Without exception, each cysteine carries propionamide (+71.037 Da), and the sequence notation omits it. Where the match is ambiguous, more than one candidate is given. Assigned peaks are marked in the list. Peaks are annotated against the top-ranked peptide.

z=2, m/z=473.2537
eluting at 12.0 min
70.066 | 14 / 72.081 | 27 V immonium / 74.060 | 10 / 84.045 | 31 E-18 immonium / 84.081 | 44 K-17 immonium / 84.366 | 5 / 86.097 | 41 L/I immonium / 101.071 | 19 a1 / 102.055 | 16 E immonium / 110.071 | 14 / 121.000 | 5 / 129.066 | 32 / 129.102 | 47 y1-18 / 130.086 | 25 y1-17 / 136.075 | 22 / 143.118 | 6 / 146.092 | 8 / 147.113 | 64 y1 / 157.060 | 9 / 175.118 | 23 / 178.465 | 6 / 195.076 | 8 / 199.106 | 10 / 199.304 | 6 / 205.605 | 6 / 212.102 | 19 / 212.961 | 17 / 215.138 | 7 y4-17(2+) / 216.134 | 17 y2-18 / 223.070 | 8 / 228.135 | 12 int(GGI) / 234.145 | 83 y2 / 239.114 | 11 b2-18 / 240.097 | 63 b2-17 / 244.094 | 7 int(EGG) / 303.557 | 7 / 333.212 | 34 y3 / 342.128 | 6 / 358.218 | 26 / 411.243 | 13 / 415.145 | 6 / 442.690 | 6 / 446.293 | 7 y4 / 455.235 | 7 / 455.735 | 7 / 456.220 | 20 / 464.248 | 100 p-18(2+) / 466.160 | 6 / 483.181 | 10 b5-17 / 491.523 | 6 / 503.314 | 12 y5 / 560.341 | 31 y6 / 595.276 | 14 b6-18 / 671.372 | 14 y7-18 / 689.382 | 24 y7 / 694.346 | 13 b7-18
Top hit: QQEGGIVSK
Match confidence: 0.99
PTMs: none
Chemical formula: C39H68N12O15
Calculated monoisotopic mass: 944.4927 Da
Precursor mass error: +0.1 ppm
Explained intensity: 70%
Bond coverage: 7 of 8
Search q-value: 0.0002
Taxon: Bos taurus
Observed mass: 944.493 Da

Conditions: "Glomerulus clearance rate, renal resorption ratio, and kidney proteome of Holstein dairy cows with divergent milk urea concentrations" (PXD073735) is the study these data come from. Organism(s): Bos taurus. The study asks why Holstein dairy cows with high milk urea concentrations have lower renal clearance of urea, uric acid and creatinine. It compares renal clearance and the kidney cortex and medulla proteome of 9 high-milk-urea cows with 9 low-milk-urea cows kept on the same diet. Recorded for this sample: strain: German Holstein; material: kidney cortex and medulla; medium: total mixed ration, 15% crude protein. Cleaved with trypsin. The instrument was Q Exactive HF.